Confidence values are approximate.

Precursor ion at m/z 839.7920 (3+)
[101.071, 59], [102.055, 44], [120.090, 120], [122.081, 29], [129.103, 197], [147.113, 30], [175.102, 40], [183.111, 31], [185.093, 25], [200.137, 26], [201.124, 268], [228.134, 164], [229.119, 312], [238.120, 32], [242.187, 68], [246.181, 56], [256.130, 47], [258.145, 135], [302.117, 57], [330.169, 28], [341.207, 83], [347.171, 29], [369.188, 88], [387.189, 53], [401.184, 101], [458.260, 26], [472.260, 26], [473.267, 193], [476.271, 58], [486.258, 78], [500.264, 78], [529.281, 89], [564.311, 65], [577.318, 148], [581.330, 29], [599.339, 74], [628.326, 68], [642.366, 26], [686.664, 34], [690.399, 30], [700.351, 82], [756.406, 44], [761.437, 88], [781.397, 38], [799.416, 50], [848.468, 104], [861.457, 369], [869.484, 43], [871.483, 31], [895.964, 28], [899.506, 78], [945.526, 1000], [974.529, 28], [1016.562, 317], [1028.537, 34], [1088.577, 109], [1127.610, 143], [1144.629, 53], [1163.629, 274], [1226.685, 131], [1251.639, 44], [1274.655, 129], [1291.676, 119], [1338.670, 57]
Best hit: VETGVLKPGM[Oxidation]VVQFAPSAITTEVK
Match confidence: 90%
Other contenders: VETGVLKP[Oxidation]GMVVQFAPSAITTEVK 10%
Theoretical neutral mass: 2516.3560 Da
Mass error: -0.7 ppm
Explained intensity: 75%
Bonds covered: 19 of 23
Precursor neutral mass: 2516.354 Da
Order not shown by the fragments: V1-E2, P8-M10, T21-E22
Matched peaks, taking the likeliest candidate:
101.071 → Q immonium
102.055 → E immonium
129.103 → y1-H2O
147.113 → y1
185.093 → internal-PS
200.137 → internal-VQ-CO
201.124 → a2
228.134 → internal-VQ
229.119 → b2
238.120 → internal-APS-H2O
242.187 → internal-LK
246.181 → y2
256.130 → internal-APS
258.145 → internal-TGV
302.117 → internal-PGM[Oxidation]
330.169 → b3
347.171 → internal-QFA
387.189 → b4
401.184 → internal-PGM[Oxidation]V
458.260 → y4-H2O
473.267 → y9++
476.271 → y4
486.258 → b5
500.264 → y10-NH3++
564.311 → b11++
577.318 → y5
581.330 → b6-H2O
599.339 → b6
690.399 → y6
761.437 → y7
848.468 → y8
895.964 → y17++
945.526 → y9
1016.562 → y10
1028.537 → b10
1127.610 → b11
1163.629 → y11
1226.685 → b12
1274.655 → y12-NH3
1291.676 → y12

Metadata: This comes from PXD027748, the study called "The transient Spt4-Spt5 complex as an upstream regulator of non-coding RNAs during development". The sample was obtained from Paramecium tetraurelia. The sample: material: whole-cell extract; time: beginning of sexual cycle (meiosis); medium: WGP medium, then starved; extract: anti-FLAG immunoprecipitate. Proteins were digested with trypsin. Source instrument: Q Exactive.